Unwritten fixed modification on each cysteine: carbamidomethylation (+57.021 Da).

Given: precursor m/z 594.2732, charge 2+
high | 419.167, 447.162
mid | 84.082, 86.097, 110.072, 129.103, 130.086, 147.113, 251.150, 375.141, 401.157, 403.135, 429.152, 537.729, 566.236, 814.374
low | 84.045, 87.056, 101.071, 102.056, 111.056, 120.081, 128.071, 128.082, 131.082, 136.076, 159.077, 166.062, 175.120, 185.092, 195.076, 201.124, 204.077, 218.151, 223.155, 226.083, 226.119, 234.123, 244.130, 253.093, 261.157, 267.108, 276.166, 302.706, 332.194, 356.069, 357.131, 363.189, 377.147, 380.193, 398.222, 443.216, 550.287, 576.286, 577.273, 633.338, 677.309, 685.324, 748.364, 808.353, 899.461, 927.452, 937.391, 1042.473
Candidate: LHEMAQDSEK - confident
Monoisotopic mass: 1186.5288 Da
Precursor error: +2.5 ppm
Cleavages seen: 6 of 9
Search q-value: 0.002
Protein: Rootletin-like coiled-coil domain-containing protein (lfi-1, A0A5E4LWV7)
Protein positions: 571-580
Stretches of unproven order: A5-D7, S8-E9
Annotation: 84.045 is imm. E-H2O, 84.082 is imm. K-NH3, 86.097 is imm. L/I, 101.071 is imm. Q, 102.056 is imm. E, 110.072 is imm. H, 129.103 is y1-H2O, 130.086 is y1-NH3, 147.113 is y1, 223.155 is a2, 251.150 is b2, 363.189 is y3, 380.193 is b3, 537.729 is y9^2, 677.309 is y6, 808.353 is y7, 937.391 is y8

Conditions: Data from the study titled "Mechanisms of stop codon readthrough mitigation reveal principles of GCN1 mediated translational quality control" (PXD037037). Organisms in this study: Caenorhabditis elegans and Homo sapiens. The enzyme used for digestion was trypsin. Recorded with HCD fragmentation (instrument: Q Exactive HF).